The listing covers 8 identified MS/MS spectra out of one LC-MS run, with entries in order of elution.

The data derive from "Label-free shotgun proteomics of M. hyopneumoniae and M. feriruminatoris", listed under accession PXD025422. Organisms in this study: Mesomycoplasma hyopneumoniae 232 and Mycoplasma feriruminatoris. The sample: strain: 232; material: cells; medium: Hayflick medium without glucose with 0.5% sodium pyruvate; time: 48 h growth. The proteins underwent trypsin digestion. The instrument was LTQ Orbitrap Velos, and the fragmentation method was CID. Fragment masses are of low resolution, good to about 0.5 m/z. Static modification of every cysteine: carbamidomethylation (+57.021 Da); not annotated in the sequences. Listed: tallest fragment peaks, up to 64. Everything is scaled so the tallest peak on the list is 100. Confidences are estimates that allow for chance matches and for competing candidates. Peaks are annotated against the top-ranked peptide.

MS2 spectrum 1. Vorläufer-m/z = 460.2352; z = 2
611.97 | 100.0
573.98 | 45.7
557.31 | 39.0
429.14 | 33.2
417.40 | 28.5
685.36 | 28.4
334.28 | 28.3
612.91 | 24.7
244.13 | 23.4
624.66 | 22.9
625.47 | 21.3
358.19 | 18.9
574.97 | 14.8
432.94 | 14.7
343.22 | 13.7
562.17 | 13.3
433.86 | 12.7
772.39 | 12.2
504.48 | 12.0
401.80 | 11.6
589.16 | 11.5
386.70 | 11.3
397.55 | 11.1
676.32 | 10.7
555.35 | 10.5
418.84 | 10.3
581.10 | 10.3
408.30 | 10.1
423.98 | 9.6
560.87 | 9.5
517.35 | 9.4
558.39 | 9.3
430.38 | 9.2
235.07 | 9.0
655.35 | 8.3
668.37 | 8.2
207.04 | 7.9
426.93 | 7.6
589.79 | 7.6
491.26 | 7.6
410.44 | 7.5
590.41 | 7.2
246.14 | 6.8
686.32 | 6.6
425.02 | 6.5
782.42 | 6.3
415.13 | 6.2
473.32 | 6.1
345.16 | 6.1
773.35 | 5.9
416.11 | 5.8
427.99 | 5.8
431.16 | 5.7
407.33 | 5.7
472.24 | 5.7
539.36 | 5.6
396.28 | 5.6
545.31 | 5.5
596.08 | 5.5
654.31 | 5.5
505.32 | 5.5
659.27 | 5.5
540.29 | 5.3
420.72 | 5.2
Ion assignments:
557.31  y5
429.14  y4
685.36  y6
244.13  y2
358.19  y3
343.22  y6^2+
562.17  b5
772.39  y7
386.70  y7^2+
676.32  b6
558.39  y5 M+1
235.07  b2
668.37  y6-NH3
207.04  a2
491.26  b4
686.32  y6 M+1
345.16  b3-H2O
773.35  b7
545.31  b5-NH3
659.27  b6-NH3
ID: FSQQANPK [firm]
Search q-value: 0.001; Organism: Mesomycoplasma hyopneumoniae

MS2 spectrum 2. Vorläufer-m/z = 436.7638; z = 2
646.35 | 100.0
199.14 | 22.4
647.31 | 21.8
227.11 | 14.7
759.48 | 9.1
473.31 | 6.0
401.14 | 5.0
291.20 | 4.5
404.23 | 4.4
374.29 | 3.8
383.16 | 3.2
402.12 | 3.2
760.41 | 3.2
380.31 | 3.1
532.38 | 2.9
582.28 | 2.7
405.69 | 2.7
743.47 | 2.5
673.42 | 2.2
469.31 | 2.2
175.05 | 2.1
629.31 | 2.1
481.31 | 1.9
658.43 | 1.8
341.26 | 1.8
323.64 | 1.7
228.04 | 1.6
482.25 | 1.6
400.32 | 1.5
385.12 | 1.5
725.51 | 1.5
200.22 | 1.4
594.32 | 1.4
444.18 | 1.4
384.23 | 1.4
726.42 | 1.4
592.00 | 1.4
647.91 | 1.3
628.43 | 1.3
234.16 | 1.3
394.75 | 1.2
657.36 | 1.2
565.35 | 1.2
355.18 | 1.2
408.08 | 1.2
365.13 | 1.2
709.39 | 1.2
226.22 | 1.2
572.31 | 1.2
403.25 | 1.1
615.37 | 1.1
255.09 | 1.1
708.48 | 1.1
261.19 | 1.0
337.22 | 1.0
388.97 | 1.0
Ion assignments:
646.35  y6
199.14  a2
647.31  y6 M+1
227.11  b2
759.48  y7
291.20  y3
404.23  y4
760.41  y7 M+1
380.31  y7^2+
532.38  y5
582.28  b5
469.31  b4
629.31  y6-NH3
ID: IINQIGSK [firm]
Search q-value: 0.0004; Organism: Mesomycoplasma hyopneumoniae

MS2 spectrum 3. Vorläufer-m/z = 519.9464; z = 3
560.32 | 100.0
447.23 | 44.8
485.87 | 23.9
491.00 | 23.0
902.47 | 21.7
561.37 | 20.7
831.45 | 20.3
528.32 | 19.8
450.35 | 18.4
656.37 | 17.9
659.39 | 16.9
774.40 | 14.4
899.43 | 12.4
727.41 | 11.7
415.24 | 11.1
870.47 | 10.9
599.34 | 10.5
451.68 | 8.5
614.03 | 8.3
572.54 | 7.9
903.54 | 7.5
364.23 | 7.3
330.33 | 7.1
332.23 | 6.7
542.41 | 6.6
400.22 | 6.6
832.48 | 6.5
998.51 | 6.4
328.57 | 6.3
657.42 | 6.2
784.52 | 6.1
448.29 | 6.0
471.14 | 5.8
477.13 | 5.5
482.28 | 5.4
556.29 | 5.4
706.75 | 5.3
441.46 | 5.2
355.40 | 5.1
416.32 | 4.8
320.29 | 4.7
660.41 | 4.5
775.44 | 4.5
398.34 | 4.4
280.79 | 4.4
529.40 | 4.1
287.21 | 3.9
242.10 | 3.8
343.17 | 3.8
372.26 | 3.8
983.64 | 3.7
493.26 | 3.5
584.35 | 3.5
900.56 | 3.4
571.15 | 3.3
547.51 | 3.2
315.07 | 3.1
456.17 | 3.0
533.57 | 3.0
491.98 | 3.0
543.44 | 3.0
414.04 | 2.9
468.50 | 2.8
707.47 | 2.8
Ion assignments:
560.32  y5
447.23  y4
491.00  b10-H2O^2+
902.47  y9
561.37  y5 M+1
831.45  y8
528.32  b5
450.35  b9^2+
656.37  b6
659.39  y6
774.40  y7
899.43  b9
727.41  b7
415.24  b4
451.68  y9^2+
614.03  b12^2+
903.54  y9 M+1
364.23  b7^2+
332.23  y3
832.48  y8 M+1
998.51  b10
657.42  b6 M+1
784.52  b8
448.29  y4 M+1
556.29  b11^2+
660.41  y6 M+1
775.44  y7 M+1
529.40  b5 M+1
287.21  b3
900.56  b9 M+1
ID: KTGQIQAGDVIDANK [firm]
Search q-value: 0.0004; Organism: Mesomycoplasma hyopneumoniae

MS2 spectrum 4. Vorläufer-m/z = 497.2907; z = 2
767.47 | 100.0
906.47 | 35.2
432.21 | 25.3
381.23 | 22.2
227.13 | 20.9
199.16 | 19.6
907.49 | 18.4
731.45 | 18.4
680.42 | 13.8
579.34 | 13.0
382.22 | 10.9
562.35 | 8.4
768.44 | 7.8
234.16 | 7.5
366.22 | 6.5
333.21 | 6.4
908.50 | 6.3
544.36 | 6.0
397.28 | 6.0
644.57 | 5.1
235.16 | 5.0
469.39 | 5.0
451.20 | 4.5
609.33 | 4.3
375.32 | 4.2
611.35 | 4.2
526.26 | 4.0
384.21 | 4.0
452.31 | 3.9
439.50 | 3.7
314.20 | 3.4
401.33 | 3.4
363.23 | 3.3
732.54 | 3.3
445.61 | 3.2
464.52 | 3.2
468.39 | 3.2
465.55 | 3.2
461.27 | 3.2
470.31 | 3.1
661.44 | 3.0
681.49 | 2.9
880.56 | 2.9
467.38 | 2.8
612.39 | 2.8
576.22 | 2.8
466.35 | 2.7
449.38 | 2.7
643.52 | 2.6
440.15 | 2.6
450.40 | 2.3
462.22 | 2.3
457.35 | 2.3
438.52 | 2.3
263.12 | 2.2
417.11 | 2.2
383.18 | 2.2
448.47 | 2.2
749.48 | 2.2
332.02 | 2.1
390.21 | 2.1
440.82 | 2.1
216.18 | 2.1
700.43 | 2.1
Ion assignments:
767.47  y7
432.21  y4
227.13  b2
199.16  a2
680.42  y6
579.34  y5
562.35  b5
768.44  y7 M+1
333.21  y3
544.36  b5-H2O
397.28  b4-H2O
314.20  b3
661.44  b6
681.49  y6 M+1
880.56  y8
749.48  y7-H2O
ID: IISTFVTGR [firm]
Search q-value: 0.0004; Organism: Mesomycoplasma hyopneumoniae

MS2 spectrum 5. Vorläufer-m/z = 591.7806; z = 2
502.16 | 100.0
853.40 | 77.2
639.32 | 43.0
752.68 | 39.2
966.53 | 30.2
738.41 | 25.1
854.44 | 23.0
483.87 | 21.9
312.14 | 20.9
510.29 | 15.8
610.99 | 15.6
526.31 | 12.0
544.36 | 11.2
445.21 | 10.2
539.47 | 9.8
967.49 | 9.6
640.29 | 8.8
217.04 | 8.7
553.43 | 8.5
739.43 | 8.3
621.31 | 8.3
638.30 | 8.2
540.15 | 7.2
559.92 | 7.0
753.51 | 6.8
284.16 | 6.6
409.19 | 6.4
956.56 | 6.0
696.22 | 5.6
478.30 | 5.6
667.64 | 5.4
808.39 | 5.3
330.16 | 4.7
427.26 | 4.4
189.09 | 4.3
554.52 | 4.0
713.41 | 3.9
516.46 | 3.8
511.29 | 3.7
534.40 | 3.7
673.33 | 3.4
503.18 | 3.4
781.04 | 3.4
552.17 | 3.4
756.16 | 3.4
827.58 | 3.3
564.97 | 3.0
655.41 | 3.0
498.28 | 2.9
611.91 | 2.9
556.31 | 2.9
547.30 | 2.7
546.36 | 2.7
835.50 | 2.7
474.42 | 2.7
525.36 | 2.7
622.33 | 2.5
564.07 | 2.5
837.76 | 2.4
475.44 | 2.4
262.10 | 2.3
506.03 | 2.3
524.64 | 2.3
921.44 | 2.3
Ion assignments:
853.40  y7
639.32  y5
966.53  y8
738.41  y6
854.44  y7 M+1
483.87  y8^2+
312.14  b3-H2O
510.29  y4
526.31  b5-H2O
544.36  b5
445.21  b4
967.49  y8 M+1
640.29  y5 M+1
217.04  b2
739.43  y6 M+1
621.31  y5-H2O
409.19  y3
330.16  b3
189.09  a2
511.29  y4 M+1
673.33  b6
655.41  b6-H2O
835.50  y7-H2O
262.10  y2
921.44  b8
ID: DTIDVETFDK [firm]
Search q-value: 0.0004; Organism: Mesomycoplasma hyopneumoniae

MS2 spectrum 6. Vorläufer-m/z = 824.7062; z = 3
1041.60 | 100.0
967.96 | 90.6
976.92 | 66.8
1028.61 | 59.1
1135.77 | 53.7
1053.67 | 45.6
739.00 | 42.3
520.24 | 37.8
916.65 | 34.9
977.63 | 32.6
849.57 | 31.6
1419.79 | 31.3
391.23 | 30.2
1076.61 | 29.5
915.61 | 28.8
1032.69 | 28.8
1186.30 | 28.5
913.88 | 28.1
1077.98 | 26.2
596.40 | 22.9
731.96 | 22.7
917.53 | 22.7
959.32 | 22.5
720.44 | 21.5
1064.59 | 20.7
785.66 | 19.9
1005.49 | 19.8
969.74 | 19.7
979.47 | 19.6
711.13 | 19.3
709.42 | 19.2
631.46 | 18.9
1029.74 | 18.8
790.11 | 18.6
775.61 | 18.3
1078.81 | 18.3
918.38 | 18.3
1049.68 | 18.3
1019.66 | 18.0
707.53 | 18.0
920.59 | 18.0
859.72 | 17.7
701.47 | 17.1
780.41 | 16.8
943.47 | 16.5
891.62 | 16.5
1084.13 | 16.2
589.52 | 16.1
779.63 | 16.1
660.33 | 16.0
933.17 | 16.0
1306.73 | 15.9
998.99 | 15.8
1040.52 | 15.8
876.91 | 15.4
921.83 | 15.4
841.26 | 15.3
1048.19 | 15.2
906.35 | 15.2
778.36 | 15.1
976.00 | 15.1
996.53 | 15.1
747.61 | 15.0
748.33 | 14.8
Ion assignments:
1041.60  b20^2+
967.96  b19-H2O^2+
976.92  b19^2+
1053.67  y9
739.00  b15^2+
520.24  y4
849.57  y7
1419.79  b14
391.23  y3
915.61  y17^2+
1186.30  y22^2+
959.32  b9
720.44  y6
979.47  y18^2+ or y8-NH3
920.59  b18^2+
701.47  b14-H2O^2+
876.91  b17^2+
996.53  y8
ID: TNNGQQMGQTGSSQGFESLEPFK [good]
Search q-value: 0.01; Organism: Mesomycoplasma hyopneumoniae

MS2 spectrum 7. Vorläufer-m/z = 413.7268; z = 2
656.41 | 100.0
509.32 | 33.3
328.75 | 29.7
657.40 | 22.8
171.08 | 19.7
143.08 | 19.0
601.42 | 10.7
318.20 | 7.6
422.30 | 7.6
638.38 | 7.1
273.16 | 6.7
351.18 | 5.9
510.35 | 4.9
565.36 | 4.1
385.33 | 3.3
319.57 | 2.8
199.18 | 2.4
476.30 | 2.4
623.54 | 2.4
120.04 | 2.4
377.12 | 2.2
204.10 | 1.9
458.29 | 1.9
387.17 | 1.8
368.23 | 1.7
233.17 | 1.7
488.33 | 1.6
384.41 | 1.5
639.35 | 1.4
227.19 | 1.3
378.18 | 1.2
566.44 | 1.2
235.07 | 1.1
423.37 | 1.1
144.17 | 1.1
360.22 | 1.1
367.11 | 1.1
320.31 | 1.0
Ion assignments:
656.41  y6
509.32  y5
328.75  y6^2+
657.40  y6 M+1
171.08  b2
143.08  a2
318.20  b3
422.30  y4
638.38  y6-H2O
351.18  y3
510.35  y5 M+1
385.33  y7^2+
476.30  b5
623.54  b6
120.04  imm. F
423.37  y4 M+1
ID: GLFSAFGK [firm]
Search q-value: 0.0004; Organism: Mesomycoplasma hyopneumoniae

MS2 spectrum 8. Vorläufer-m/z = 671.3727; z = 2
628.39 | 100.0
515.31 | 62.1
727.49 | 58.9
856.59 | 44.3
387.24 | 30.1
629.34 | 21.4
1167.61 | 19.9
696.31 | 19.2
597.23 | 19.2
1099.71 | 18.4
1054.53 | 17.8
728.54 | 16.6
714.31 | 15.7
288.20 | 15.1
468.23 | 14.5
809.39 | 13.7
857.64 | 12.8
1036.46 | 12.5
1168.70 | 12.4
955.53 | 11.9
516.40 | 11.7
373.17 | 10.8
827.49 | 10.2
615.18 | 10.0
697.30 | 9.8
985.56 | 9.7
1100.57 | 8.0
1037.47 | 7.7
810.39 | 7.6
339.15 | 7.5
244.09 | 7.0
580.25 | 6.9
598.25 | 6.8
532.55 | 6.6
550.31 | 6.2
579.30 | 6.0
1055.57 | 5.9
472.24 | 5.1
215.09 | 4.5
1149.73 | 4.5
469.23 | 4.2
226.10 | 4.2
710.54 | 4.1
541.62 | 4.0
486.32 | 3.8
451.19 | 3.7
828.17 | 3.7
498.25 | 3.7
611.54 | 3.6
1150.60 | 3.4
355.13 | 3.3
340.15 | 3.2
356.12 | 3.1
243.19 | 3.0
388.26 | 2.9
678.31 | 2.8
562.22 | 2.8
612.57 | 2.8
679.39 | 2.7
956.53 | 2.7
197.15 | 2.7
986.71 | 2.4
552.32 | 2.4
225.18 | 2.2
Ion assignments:
628.39  y5
515.31  y4
727.49  y6
856.59  y7
387.24  y3
629.34  y5 M+1
1167.61  b10
696.31  b6-H2O
597.23  b5-H2O
1099.71  y9
1054.53  b9
728.54  y6 M+1
714.31  b6
288.20  y2
468.23  b4-H2O
809.39  b7-H2O
857.64  y7 M+1
1036.46  b9-H2O
1168.70  b10 M+1
955.53  b8
516.40  y4 M+1
827.49  b7
615.18  b5
985.56  y8
1100.57  y9 M+1
339.15  b3-H2O
550.31  y9^2+
1055.57  b9 M+1
215.09  a2
1149.73  b10-H2O
226.10  b2-NH3
710.54  y6-NH3
486.32  b4
498.25  y4-NH3
243.19  b2
388.26  y3 M+1
956.53  b8 M+1
986.71  y8 M+1
225.18  b2-H2O
ID: EINEEVLQVIR [firm]
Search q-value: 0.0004; Organism: Mesomycoplasma hyopneumoniae